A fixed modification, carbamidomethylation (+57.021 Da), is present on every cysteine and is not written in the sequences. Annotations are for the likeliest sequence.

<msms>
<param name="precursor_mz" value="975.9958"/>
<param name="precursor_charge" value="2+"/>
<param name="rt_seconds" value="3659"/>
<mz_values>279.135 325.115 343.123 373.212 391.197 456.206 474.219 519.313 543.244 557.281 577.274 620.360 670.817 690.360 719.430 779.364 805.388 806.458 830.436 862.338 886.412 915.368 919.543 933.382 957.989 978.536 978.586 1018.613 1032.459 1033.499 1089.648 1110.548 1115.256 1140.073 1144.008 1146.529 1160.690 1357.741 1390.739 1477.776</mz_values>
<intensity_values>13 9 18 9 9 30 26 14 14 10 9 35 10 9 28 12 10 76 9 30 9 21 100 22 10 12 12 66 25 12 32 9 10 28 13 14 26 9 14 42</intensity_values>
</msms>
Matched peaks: y5 at 519.313, y6 +T at 620.360, y7 +V at 719.430, y8 +S at 806.458, y9 +L at 919.543, y10 +V at 1018.613, y11 +A at 1089.648, y12 +A at 1160.690, y14 +DD at 1390.739, y15 +S at 1477.776, b5 at 474.219, b9 at 862.338, b10 +A at 933.382, y17-H2O++ at 830.436, b4-H2O at 343.123, b5-H2O at 456.206, b6-H2O at 543.244, b10-H2O at 915.368
Putative peptide: DASSLSDDAAVLSVTSTLAK - 99%
PTMs: none
Molecular formula: C81H139N21O34
Calculated monoisotopic mass: 1949.9793 Da
Cleavages seen: 10 of 19
Observed mass: 1949.977 Da

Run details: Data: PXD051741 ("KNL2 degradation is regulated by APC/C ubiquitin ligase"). The sample was prepared from Arabidopsis thaliana. The sample: extract: IgG bead affinity purification, in-gel tryptic digest. The digestion used trypsin. Analysis was carried out on maXis.